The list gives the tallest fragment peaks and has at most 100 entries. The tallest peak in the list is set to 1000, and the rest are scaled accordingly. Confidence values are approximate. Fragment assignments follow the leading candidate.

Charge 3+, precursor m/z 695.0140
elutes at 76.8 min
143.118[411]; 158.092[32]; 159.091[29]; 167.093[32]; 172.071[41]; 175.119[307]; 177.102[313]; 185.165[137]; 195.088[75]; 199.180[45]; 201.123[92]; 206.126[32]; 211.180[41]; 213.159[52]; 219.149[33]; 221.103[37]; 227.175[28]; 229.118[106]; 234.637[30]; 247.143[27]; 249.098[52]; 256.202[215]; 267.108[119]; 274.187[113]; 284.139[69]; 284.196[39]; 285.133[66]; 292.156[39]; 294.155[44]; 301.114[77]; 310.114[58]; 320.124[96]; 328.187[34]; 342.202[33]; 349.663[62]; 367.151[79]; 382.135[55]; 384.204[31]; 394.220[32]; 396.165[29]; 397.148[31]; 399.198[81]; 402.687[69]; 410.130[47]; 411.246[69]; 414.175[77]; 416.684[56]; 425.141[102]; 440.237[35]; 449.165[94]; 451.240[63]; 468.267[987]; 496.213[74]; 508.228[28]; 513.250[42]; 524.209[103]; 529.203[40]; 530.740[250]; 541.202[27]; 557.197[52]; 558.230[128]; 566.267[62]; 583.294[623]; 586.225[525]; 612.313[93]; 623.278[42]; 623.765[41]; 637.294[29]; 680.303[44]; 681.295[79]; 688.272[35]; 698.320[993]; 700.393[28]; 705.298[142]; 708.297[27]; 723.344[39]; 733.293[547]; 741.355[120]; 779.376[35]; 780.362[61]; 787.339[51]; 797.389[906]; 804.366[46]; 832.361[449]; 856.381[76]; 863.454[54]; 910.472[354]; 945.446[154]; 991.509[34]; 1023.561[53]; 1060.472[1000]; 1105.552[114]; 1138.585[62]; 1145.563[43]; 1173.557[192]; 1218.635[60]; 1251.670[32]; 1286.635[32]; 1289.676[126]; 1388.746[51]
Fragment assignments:
175.119,y1
274.187,y2
411.246,y3
206.126,y3++
468.267,y4
234.637,y4++
583.294,y5
698.320,y6
349.663,y6++
797.389,y7
399.198,y7++
910.472,y8
1023.561,y9
1138.585,y10
1251.670,y11
320.124,b2
449.165,b3
586.225,b4
733.293,b5
367.151,b5++
832.361,b6
416.684,b6++
945.446,b7
1060.472,b8
530.740,b8++
1173.557,b9
1286.635,b10
158.092,y1-NH3
394.220,y3-NH3
451.240,y4-NH3
566.267,y5-NH3
681.295,y6-NH3
779.376,y7-H2O
780.362,y7-NH3
177.102,a1
558.230,a4
705.298,a5
804.366,a6
1145.563,a9
167.093,int GH-CO
185.165,int VL-CO
195.088,int GH
199.180,int IL-CO
201.123,int LD-CO
213.159,int VL
219.149,int FV-CO
227.175,int IL
229.118,int LD
247.143,int FV
249.098,int EH-H2O
267.108,int EH
285.133,int HF
294.155,int GHV
310.114,int DGH
328.187,int VLD
342.202,int LDI
382.135,int DEH
384.204,int HFV
396.165,int EHF-H2O
414.175,int EHF
425.141,int DDGH
529.203,int DEHF
Peptide candidates:
1. (+57.02)-FDEHFVLDILVDDGHVR, 70%
2. none of these, 30%
Precursor neutral mass: 2082.020 Da

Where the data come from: Species of origin: Escherichia coli. Proteins were subjected to digestion with trypsin. MS2 spectra: HCD, acquired on Q Exactive.